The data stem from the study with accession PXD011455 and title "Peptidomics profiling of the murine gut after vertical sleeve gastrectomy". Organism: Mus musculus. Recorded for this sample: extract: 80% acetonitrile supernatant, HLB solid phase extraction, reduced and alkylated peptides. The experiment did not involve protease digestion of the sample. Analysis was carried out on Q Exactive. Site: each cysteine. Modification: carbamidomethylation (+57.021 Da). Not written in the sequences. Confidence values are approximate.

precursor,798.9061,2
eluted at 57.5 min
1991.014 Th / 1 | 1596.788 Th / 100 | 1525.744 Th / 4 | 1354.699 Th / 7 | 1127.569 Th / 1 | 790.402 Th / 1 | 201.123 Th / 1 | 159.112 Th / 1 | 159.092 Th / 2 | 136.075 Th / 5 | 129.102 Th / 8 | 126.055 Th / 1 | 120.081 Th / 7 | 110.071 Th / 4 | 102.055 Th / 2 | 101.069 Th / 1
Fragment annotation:
1127.569 y10
1354.699 y12 +AR
1596.788 p
102.055 immonium E
120.081 immonium F
136.075 immonium Y
159.092 immonium W
Assignment: (+42.01)-AEARASRWYFGGLA, 60%